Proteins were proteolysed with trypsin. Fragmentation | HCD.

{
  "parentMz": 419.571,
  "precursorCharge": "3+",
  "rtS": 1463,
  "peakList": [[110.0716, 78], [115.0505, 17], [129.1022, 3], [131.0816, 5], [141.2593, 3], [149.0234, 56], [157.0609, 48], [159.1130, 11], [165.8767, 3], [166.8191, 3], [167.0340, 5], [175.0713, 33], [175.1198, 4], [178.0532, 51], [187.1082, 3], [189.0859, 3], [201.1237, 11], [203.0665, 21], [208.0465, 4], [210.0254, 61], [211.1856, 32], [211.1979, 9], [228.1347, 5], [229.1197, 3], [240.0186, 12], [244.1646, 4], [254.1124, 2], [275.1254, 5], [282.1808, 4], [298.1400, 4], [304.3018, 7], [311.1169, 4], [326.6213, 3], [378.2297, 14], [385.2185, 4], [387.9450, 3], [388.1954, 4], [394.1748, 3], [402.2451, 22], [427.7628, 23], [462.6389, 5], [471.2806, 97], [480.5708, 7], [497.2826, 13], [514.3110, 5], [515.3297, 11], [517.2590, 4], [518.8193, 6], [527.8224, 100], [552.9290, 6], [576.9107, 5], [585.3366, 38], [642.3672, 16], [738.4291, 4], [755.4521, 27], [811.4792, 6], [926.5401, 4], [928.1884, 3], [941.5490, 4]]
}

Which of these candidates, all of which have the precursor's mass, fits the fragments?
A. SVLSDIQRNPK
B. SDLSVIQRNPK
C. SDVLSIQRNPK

Answer B: SDLSVIQRNPK. In terms of matched b and y ions, the counts are 7 for A, 11 for B and 8 for C.

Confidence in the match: 99%
Annotated peaks: 527.8224: y9(2+); 471.2806: y8(2+); 585.3366: y10(2+); 175.0713: a2; 755.4521: y6; 427.7628: y7(2+); 203.0665: b2; 642.3672: y5; 378.2297: y6(2+); 497.2826: y4-NH3; 159.1130: int(SV-CO); 201.1237: int(LS); 518.8193: y9-H2O(2+); 514.3110: y4; 298.1400: b3-H2O; 941.5490: y8; 244.1646: y2; 738.4291: y6-NH3; 187.1082: int(SV); 229.1197: int(DL); 129.1022: y1-H2O